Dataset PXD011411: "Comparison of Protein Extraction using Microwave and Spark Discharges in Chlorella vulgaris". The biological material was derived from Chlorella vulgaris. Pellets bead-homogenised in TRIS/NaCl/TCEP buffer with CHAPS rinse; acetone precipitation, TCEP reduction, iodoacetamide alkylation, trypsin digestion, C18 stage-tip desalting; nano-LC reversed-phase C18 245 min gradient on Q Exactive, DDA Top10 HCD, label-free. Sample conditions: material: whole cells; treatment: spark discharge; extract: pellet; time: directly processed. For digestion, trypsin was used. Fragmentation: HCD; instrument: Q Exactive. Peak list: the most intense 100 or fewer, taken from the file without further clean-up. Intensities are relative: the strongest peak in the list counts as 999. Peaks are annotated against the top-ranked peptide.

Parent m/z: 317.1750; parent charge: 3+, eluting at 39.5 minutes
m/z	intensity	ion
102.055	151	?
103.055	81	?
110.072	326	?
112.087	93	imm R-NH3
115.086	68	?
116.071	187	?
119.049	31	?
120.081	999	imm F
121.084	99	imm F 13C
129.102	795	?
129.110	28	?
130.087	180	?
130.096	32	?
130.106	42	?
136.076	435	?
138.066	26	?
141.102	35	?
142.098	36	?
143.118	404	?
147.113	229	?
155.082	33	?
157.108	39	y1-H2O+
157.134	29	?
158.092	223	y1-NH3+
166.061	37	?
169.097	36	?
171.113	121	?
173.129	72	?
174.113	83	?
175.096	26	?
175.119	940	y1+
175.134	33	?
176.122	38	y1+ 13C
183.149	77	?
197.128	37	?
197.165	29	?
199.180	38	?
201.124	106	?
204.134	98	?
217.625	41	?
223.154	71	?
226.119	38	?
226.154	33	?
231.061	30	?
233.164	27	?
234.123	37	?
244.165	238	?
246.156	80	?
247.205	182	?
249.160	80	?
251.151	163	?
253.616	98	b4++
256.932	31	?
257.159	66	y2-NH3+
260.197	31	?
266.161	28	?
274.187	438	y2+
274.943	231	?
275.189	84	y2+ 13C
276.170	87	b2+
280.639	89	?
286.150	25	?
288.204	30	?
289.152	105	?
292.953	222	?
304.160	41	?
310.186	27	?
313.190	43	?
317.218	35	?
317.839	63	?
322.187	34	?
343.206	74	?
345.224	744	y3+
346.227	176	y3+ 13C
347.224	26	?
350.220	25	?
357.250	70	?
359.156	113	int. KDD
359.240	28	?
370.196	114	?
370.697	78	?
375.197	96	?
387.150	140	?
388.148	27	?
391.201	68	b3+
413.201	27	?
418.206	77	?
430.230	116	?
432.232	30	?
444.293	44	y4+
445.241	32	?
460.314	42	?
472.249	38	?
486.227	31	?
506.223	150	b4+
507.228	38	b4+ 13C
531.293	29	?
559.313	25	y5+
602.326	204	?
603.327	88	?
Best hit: FKDDVAVR
Probability correct: 98%
Calculated mass: 948.5029 Da | Share of listed intensity explained: 38% | Bond coverage: 6 of 7 | From protein: DUF1499 domain-containing protein (D9Q98_001253, A0A9D4Z3D5)